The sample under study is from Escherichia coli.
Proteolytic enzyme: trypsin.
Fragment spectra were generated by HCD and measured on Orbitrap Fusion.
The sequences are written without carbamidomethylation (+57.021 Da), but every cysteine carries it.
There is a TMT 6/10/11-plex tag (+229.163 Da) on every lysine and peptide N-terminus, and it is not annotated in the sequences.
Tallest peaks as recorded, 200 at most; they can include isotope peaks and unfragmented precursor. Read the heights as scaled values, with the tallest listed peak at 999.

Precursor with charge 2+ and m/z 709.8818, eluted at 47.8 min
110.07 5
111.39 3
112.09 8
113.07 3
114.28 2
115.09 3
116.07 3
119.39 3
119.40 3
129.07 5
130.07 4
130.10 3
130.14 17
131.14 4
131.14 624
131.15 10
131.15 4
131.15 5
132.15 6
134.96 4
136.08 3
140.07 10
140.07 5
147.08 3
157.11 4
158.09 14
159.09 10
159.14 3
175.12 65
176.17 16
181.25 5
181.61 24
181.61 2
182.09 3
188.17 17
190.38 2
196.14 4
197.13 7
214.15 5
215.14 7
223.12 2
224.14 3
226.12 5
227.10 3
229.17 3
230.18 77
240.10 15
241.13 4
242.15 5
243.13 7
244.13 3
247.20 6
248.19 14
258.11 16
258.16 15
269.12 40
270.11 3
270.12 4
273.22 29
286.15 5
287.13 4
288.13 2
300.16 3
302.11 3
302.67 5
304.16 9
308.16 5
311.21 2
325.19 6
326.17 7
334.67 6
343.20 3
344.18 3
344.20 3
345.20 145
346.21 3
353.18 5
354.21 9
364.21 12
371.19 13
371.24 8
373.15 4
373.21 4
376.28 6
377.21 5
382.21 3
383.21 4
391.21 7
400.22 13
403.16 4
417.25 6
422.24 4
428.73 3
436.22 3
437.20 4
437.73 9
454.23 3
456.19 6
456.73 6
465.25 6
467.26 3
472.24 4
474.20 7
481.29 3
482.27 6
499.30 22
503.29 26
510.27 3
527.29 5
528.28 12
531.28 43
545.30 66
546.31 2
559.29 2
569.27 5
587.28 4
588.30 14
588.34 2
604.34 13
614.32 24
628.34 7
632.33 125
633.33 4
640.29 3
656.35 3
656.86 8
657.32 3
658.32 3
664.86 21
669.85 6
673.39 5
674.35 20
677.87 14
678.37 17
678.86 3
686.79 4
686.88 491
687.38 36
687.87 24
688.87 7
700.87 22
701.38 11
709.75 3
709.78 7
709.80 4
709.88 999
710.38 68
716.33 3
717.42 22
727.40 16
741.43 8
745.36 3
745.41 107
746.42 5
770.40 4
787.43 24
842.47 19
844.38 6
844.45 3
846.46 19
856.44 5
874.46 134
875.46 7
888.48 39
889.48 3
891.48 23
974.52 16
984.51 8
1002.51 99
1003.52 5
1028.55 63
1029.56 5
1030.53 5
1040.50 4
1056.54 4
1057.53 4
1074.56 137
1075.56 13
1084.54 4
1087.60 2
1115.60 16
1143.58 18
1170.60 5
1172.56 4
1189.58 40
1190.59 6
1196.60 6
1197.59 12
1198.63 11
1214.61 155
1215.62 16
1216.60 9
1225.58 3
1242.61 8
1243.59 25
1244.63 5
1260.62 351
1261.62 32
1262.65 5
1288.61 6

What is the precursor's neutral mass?
Taking the proton mass 1.00728 off the m/z and then multiplying by 2 gives 1417.749 Da.

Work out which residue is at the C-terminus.
The residue is arginine (R).

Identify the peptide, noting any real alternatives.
{"DWTIEQIT[+27.9949]R": "90%"}

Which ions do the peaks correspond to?
112.09 is imm(R-NH3), 130.14 is reporter, 131.14 is reporter, 131.14 is reporter, 131.15 is reporter, 131.15 is reporter, 157.11 is y1-H2O, 158.09 is y1-NH3, 159.09 is imm(W), 175.12 is y1, 286.15 is y2-H2O, 287.13 is y2-NH3, 304.16 is y2, 326.17 is int. TIE-H2O, 344.18 is int. TIE, 353.18 is int. IEQ-H2O, 371.19 is int. IEQ, 400.22 is y3-NH3, 417.25 is y3, 472.24 is int. TIEQ, 503.29 is a2, 527.29 is y4-H2O, 528.28 is y4-NH3, 531.28 is b2, 545.30 is y4, 546.31 is y4 M+1, 604.34 is a3, 614.32 is b3-H2O, 632.33 is b3, 633.33 is b3 M+1, 657.32 is y5-NH3, 658.32 is y5-NH3 M+1, 674.35 is y5, 700.87 is parent-H2O(2+), 709.88 is parent(2+), 710.38 is parent(2+) M+1, 727.40 is b4-H2O, 745.41 is b4, 746.42 is b4 M+1, 770.40 is y6-NH3, 787.43 is y6, 846.46 is a5, 856.44 is b5-H2O, 874.46 is b5, 875.46 is b5 M+1, 888.48 is y7, 889.48 is y7 M+1, 974.52 is a6, 1002.51 is b6, 1003.52 is b6 M+1, 1056.54 is y8-H2O, 1057.53 is y8-NH3, 1074.56 is y8, 1075.56 is y8 M+1, 1087.60 is a7, 1115.60 is b7, 1244.63 is b8

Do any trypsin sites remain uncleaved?
Zero.